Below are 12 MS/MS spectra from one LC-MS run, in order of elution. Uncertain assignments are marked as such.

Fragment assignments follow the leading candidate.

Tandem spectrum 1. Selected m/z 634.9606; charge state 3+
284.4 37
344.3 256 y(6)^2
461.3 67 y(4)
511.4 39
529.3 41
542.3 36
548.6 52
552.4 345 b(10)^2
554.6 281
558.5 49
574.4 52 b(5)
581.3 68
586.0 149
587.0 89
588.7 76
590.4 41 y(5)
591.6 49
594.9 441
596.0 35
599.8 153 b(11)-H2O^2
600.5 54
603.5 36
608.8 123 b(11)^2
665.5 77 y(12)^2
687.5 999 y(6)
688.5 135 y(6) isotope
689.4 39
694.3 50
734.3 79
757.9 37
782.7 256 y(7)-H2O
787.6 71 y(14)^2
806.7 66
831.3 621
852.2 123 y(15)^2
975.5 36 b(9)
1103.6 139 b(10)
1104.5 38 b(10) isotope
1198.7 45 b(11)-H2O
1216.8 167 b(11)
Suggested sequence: [Formyl]-ATEDEGSEQKIPEATNR
Estimated confidence: 0.85
Alternatives: AT[Formyl]EDEGSEQKIPEATNR [0.05]
Chemical formula: C76H123N23O34; Protein match: Antithrombin-III (SERPINC1, P01008); Species: Homo sapiens

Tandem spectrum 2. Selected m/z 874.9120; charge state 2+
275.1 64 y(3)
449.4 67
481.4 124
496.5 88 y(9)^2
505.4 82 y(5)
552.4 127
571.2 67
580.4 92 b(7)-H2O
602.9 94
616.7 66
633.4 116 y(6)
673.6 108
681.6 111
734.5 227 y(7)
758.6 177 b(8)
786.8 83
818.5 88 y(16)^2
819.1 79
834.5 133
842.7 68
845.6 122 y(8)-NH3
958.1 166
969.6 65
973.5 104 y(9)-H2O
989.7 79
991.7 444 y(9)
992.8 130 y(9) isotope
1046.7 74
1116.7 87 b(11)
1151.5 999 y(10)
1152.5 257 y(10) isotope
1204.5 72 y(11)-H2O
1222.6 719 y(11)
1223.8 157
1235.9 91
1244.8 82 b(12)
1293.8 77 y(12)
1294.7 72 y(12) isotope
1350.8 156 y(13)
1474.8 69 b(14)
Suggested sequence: LGS[Formyl]LGAAC[Carbamidomethyl]EQTQTEGAK
Estimated confidence: 0.40
Alternatives: [Formyl]-LGSLGAAC[Carbamidomethyl]EQTQTEGAK [0.35]; none of these [0.25]

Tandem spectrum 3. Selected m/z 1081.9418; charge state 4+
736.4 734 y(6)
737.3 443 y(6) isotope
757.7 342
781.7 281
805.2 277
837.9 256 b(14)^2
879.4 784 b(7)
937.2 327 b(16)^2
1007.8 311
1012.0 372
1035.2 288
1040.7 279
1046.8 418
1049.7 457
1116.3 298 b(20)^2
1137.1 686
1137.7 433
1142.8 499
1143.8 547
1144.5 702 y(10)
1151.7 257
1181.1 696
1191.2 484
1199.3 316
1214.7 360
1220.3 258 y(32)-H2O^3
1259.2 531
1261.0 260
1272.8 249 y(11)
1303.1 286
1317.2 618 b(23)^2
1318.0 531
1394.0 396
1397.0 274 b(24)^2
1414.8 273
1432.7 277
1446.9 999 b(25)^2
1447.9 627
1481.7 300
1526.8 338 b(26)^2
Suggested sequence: FDPC[Carbamidomethyl]QC[Carbamidomethyl]APC[Carbamidomethyl]PNNGRPTLSGTEC[Carbamidomethyl]LC[Carbamidomethyl]VC[Carbamidomethyl]QSGTYGENC[Carbamidomethyl]EK via the M+1 peak
Estimated confidence: 0.30
Alternatives: FDPC[Carbamidomethyl]QC[Carbamidomethyl]APC[Carbamidomethyl]PNN[Deamidated]GRPTLSGTEC[Carbamidomethyl]LC[Carbamidomethyl]VC[Carbamidomethyl]QSGTYGENC[Carbamidomethyl]EK [0.10]; none of these [0.60]

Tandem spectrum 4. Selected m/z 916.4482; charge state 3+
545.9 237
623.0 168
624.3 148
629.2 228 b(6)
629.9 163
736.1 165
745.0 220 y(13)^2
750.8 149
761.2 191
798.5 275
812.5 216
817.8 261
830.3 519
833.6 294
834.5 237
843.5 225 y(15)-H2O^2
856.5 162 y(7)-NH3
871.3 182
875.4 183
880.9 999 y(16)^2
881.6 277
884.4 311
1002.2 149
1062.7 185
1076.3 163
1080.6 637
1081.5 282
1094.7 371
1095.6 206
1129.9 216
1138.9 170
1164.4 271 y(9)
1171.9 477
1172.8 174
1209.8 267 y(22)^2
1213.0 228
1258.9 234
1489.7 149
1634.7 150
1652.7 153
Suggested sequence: C[Pyro-carbamidomethyl]SVAVEMRAGSQLGPGYQHHAQPKR
Estimated confidence: 0.35
Alternatives: none of these [0.65]

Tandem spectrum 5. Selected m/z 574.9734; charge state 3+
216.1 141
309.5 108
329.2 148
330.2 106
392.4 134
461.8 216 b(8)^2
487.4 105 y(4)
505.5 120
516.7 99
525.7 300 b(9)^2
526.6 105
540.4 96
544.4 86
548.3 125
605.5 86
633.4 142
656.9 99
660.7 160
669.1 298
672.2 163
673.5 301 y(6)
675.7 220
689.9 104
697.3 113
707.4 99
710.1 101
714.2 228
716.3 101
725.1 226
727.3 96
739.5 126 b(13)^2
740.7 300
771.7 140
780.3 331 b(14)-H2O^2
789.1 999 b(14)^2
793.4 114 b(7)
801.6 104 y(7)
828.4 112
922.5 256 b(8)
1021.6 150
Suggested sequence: [Formyl]-KFPSGTFEQVSQLVK
Estimated confidence: 0.80
Alternatives: KFPS[Formyl]GTFEQVSQLVK [0.05]; none of these [0.15]
Protein match: Vitamin D-binding protein (GC, P02774); Species: Homo sapiens

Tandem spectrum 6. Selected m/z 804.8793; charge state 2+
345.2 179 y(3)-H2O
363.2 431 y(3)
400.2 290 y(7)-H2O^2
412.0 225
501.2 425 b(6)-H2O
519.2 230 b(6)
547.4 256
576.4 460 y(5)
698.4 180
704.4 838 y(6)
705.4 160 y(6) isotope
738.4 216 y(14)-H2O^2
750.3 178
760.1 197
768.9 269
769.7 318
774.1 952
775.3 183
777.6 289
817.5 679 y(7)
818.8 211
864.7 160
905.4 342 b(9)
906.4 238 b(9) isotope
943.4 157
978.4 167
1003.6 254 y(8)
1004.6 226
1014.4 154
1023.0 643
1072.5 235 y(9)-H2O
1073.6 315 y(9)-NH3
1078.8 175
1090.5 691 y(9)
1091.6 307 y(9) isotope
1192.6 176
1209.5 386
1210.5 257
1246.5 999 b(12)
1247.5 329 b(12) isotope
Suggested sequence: [Formyl]-SGSSTASWIQNVDTK
Estimated confidence: 0.25
Alternatives: none of these [0.75]

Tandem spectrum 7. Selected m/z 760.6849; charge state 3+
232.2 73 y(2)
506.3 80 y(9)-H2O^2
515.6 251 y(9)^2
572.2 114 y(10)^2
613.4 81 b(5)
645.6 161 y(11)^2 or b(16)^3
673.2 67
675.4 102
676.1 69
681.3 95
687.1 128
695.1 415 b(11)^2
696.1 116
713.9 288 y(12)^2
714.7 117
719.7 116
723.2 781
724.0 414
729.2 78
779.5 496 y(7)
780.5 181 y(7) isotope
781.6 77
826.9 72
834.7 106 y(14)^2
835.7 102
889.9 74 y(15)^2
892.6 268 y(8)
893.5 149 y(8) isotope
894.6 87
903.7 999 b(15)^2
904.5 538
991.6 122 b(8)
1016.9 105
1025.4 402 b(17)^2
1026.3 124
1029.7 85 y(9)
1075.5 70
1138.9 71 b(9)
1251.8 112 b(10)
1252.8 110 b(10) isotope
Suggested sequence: C[Carbamidomethyl]LNNQ[Ammonia-loss]QLHFLHIGSC[Carbamidomethyl]QDGR
Estimated confidence: 0.30
Alternatives: C[Carbamidomethyl]LNN[Ammonia-loss]QQLHFLHIGSC[Carbamidomethyl]QDGR [0.15]; C[Carbamidomethyl]LN[Ammonia-loss]NQQLHFLHIGSC[Carbamidomethyl]QDGR [0.15]; C[Carbamidomethyl]LNNQQ[Ammonia-loss]LHFLHIGSC[Carbamidomethyl]QDGR [0.15]; none of these [0.25]

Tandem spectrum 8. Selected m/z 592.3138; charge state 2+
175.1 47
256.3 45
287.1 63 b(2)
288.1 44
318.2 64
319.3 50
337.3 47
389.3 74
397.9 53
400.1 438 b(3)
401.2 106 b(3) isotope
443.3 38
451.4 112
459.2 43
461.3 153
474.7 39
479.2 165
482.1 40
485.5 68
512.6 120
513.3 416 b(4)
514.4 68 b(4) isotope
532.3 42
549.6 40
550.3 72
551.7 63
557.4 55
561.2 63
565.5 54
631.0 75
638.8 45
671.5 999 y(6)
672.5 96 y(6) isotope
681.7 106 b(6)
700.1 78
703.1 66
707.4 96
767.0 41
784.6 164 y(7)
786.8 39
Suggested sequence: [Formyl]-EELLPAQDIK
Estimated confidence: 0.90
Chemical formula: C52H86N12O19; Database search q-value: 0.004; Protein match: Complement factor B (CFB, P00751); Species: Homo sapiens

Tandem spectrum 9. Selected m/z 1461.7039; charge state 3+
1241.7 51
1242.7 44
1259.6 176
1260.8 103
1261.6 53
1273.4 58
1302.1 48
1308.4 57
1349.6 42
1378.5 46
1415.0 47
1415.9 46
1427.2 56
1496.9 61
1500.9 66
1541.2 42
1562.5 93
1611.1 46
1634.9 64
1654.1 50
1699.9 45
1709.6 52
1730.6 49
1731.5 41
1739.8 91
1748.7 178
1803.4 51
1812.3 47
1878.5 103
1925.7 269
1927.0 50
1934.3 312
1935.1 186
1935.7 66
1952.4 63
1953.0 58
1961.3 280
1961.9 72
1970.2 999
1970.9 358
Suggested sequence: no confident match

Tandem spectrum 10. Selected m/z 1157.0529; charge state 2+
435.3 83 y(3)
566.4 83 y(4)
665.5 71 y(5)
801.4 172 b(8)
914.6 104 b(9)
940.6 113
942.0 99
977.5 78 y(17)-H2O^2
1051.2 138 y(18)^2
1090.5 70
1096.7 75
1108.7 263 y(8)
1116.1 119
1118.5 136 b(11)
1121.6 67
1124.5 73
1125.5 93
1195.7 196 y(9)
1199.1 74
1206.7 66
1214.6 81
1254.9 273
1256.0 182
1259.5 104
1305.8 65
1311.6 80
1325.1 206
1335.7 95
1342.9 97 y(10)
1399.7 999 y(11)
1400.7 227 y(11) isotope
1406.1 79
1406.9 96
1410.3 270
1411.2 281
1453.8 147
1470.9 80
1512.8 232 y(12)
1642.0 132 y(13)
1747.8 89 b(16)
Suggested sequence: IVEGSDAEIGM[Oxidation]SPW[Dioxidation]QVMLFR
Estimated confidence: 0.85
Alternatives: none of these [0.15]
Chemical formula: C101H157N25O33S2; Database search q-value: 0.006; Protein match: Prothrombin (F2, P00734); Species: Homo sapiens

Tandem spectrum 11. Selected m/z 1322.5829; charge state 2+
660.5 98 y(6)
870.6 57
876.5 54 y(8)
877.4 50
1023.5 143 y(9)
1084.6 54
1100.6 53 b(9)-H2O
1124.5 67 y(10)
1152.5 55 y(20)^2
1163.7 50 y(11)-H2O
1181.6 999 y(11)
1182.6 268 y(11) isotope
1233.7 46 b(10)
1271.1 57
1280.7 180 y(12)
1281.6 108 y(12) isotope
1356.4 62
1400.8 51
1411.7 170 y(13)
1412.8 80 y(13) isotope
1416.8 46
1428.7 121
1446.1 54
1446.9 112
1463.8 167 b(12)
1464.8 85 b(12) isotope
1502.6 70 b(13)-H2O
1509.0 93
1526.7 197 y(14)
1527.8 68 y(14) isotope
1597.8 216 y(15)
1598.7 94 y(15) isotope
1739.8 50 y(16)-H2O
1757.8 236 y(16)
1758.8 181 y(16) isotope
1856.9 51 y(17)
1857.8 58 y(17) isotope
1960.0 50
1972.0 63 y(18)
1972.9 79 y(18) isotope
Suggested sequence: LLNNW[Dioxidation]DVC[Carbamidomethyl]ADMVGTFTDTEDPAK
Estimated confidence: 0.85
Alternatives: none of these [0.15]
Chemical formula: C112H170N28O42S2; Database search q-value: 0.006; Protein match: Retinol-binding protein 4 (RBP4, P02753); Species: Homo sapiens

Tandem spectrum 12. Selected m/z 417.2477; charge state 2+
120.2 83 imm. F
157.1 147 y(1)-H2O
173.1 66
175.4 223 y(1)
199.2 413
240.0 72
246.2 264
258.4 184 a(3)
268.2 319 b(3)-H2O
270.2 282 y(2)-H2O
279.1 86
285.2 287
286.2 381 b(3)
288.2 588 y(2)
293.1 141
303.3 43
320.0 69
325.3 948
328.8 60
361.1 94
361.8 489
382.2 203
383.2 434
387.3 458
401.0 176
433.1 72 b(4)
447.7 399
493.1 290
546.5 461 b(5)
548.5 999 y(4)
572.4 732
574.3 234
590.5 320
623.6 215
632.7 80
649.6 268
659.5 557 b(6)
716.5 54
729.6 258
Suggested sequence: DVAFLLR
Estimated confidence: 0.30
Alternatives: DGLFLLR [0.25]; none of these [0.45]

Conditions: Sample source (organism): Homo sapiens. Sample details: material: blood plasma, immunodepleted of 14 abundant proteins. Digestion was done with trypsin. Precursors were fragmented using CID; instrument: LTQ Orbitrap Elite. Fragment masses are of low resolution, good to about 0.5 m/z.